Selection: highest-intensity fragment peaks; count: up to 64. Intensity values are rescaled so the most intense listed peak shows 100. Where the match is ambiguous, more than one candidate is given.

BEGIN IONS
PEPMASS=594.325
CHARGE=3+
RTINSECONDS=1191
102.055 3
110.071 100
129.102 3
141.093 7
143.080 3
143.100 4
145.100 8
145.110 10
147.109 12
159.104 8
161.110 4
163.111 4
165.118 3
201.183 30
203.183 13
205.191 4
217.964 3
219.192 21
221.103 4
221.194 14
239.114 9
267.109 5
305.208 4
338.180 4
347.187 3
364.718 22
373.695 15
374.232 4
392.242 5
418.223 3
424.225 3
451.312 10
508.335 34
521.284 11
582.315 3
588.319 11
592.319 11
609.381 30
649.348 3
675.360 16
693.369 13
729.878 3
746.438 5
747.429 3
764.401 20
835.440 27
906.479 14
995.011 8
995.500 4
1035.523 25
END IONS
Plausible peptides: {"(+304.21)-SEATAAAEHTGK(+304.21)": "very strong"}
Monoisotopic mass: 1779.9576 Da; Share of listed intensity explained: 65%; Bond coverage: 11 of 11; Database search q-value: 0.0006; Source protein: Phosphoenolpyruvate carboxykinase [GTP] (PEPCK, A0A0V1DZG1); Location: 519-530; Species: Trichinella pseudospiralis; Precursor neutral mass: 1779.953 Da; Order taken from the database: none
Explained peaks: 110.071 is Imm-H; 508.335 is y2; 609.381 is y3; 835.440 is b6; 1035.523 is b8; 364.718 is y4-H2O++; 764.401 is b5; 675.360 is b4-H2O; 906.479 is b7; 693.369 is b4; 521.284 is b2; 592.319 is b3; 588.319 is precursor-H2O+++; 451.312 is y1; 239.114 is internal-HT; 746.438 is y4; 392.242 is b1; 267.109 is internal-EH; 305.208 is tag ion; 221.103 is internal-HT-H2O; 143.080 is internal-AA; 102.055 is Imm-E

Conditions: This one is from Trichinella pseudospiralis. The sample: material: excretory-secretory products of muscle larvae; time: muscle larva stage; isolates mixed: USA, Australia, Russia (2 channels each). The digestion used trypsin. Data were collected on Q Exactive.